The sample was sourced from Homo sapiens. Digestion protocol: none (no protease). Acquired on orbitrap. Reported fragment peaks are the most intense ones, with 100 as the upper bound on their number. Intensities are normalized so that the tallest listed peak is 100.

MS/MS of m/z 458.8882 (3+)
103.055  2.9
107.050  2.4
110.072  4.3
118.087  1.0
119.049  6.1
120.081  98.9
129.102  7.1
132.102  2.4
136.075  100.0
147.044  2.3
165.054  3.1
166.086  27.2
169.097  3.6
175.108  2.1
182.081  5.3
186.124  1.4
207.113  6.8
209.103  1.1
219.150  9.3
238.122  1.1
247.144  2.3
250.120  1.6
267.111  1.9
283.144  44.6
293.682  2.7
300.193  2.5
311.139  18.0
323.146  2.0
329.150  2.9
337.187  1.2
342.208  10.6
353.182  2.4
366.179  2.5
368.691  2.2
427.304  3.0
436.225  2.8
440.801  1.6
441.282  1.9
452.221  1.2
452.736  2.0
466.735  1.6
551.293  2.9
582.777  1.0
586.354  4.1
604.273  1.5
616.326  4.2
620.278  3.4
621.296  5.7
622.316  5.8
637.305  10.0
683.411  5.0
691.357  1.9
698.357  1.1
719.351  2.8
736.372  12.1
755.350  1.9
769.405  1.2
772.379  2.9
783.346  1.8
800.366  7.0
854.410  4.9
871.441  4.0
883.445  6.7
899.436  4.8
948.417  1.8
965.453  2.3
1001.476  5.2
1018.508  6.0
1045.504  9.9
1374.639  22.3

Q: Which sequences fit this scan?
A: YFVGKEHANYF
ID confidence: 98%

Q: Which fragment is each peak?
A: 166.09 y1; 329.15 y2; 965.45 y8; 311.14 b2; 466.74 b8(2+); 948.42 y8-NH3; 283.14 a2; 186.12 internal GK; 209.10 internal HA; 219.15 internal FV-CO; 247.14 internal FV; 267.11 internal EH; 323.15 internal HAN; 110.07 immonium H; 120.08 immonium F; 136.08 immonium Y

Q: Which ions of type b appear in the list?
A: b2 and b8.

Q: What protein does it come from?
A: Signal-induced proliferation-associated 1-like protein 3 (SIPA1L3, O60292), residues 507 to 517.